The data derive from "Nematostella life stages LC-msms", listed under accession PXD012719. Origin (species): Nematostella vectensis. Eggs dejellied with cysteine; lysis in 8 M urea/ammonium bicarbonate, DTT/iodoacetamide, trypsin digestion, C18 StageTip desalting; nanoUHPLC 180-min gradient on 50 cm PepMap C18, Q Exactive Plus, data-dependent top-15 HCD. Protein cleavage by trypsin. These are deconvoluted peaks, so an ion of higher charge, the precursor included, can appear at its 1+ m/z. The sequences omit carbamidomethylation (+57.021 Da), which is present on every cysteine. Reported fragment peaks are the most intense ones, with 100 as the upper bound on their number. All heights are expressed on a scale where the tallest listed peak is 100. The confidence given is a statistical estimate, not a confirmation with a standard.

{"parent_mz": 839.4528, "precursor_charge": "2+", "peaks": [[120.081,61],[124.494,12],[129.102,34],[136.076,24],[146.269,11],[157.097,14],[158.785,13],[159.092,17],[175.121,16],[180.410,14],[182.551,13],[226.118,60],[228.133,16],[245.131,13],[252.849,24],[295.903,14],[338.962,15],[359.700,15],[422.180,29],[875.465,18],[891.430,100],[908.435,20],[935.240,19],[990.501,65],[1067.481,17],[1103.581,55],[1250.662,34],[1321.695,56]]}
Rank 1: GSVLAFLVNELLCSR
Conf.: very high, 99%
Alternatives: none found
Modifications: only the fixed ones
Molecular formula: C74H124N20O22S
Theoretical neutral mass: 1676.8920 Da
Error: -0.6 ppm
Intensity explained: 60%
Bonds covered: 7 of 14
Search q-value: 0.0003
Stretches of unproven order: G1-L4, N9-L12, C13-S14
Fragment annotation: 120.081 immonium F | 175.121 y1 | 226.118 b3-H2O | 422.180 y3 | 891.430 y7 | 990.501 y8 | 1103.581 y9 | 1250.662 y10 | 1321.695 y11